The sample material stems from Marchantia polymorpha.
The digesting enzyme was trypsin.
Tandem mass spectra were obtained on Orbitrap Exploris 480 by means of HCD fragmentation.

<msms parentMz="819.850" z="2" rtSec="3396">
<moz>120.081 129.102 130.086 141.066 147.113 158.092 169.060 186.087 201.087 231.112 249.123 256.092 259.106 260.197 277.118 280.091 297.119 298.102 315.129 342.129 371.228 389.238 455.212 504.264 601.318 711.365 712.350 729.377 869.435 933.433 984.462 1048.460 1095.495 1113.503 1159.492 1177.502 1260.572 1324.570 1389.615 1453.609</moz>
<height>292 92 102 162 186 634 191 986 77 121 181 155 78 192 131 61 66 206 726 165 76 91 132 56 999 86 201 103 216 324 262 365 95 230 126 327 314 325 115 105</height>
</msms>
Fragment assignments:
601.32	y_5
186.09	b_2
315.13	b_3
158.09	a_2
1048.46	y_9
1177.50	y_10
1324.57	y_11
933.43	y_8
1260.57	y_11-CH4SO
120.08	imm F
984.46	y_9-CH4SO
1113.50	y_10-CH4SO
869.44	y_8-CH4SO
298.10	b_3-NH3
712.35	y_6-NH3
260.20	y_2
169.06	b_2-NH3
147.11	y_1
249.12	internal EF-CO
342.13	internal PDE
455.21	internal PDEL
277.12	internal EF
1159.49	y_10-H2O
1389.62	y_12-CH4SO
1453.61	y_12
729.38	y_6
130.09	y_1-NH3
129.10	y_1-H2O
389.24	y_3
711.37	y_6-H2O
259.11	internal EF-H2O
201.09	internal AE
371.23	y_3-H2O
297.12	b_3-H2O
504.26	y_4
Candidate: NAEFEDGM[+15.9949]QPDELK
Match confidence: 99%
Modified residues: oxidation on M8; Theoretical neutral mass: 1637.6879 Da; Share of listed intensity explained: 94%; Order taken from the database: N1-A2, G7-M8